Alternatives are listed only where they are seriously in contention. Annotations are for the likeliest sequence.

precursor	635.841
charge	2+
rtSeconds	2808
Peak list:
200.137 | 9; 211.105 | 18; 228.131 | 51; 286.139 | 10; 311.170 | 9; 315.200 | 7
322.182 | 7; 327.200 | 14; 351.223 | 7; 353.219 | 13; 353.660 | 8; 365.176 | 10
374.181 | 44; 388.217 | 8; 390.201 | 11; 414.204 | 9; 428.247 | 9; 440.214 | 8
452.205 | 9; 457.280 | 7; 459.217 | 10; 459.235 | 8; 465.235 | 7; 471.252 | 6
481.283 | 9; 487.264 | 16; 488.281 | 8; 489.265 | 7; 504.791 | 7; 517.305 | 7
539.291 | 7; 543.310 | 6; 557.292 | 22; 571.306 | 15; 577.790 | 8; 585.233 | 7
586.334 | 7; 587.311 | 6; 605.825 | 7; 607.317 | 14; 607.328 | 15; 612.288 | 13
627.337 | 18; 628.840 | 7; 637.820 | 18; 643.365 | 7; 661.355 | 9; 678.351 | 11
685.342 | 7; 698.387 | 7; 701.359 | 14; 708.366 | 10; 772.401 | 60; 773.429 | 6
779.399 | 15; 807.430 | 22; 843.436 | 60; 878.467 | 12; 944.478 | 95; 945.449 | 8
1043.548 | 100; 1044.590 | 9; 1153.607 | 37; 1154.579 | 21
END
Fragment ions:
374.181: y3 +HAF
487.264: y4 +I
586.334: y5 +V
701.359: y6 +D
772.401: y7 +A
843.436: y8 +A
944.478: y9 +T
1043.548: y10 +V
228.131: b2 +VQ
327.200: b3 +V
428.247: b4 +T
685.342: b7 +AAD
1153.607: y11-H2O
1154.579: y11-NH3
577.790: y11-NH3²⁺
211.105: b2-NH3
481.283: b5-H2O
200.137: a2
627.337: prec-NH3²⁺
286.139: internal-ADV
Proposed peptide: VQVTAADVIHAF
Match probability: 99%
Modifications: none; Chemical formula: C58H91N15O17; Calculated monoisotopic mass: 1269.6717 Da; Explained intensity: 59%; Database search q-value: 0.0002; Protein: Cytochrome c oxidase subunit 2 (coxB, A0A0H3CF54); Measured neutral mass: 1269.667 Da; Residues the ladder does not order: V1-Q2, H10-F12

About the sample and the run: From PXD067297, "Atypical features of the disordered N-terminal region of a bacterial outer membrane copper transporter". Derived from Caulobacter vibrioides NA1000. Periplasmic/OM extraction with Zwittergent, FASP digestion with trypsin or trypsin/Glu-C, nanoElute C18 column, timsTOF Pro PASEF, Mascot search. Recorded for this sample: strain: NA1000; medium: PYE. Peptides were produced with trypsin as the protease. The measurements were made on timsTOF Pro.